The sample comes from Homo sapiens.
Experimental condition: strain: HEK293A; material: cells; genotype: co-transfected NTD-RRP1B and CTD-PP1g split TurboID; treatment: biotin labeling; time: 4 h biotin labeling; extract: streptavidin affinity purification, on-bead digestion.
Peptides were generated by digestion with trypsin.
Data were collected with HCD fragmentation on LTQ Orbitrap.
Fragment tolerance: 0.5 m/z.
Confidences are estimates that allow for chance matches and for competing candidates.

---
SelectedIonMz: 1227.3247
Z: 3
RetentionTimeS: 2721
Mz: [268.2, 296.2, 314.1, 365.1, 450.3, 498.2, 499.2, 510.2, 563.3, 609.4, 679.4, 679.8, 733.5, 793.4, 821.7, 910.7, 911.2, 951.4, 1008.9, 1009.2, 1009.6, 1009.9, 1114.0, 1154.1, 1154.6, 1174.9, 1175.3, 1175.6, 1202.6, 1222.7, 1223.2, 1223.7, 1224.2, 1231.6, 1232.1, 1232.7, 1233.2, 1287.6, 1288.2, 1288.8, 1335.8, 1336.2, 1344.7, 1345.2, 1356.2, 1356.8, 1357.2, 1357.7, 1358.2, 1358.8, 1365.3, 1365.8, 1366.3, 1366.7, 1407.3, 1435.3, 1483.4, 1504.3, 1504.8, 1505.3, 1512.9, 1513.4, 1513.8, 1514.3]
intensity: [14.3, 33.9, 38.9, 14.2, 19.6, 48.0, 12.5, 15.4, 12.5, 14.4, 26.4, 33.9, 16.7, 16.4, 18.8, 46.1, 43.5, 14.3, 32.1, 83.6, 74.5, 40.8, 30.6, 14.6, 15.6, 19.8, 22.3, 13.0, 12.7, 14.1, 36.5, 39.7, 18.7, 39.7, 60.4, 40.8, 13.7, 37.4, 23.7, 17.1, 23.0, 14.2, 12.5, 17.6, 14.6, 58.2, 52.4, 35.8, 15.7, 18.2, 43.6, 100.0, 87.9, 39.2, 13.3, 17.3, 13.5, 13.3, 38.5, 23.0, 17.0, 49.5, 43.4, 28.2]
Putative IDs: {"ASPSPTDPVVPAVPIGPPPAGFRDILLREGPEGFAR": "tentative, 60%", "another sequence or form": "tentative, 40%"}
Neutral mass: 3678.952 Da
Fragment assignments: 450.3 y(4), 679.4 y(12)++, 733.5 y(7), 821.7 y(23)+++, 910.7 y(26)+++, 951.4 b(10), 1009.2 y(29)+++, 1174.9 y(34)+++ or y(22)-NH3++, 1222.7 y(23)-H2O++, 1232.1 y(23)++, 1356.2 y(26)-H2O++, 1365.3 y(26)++, 1512.9 y(29)++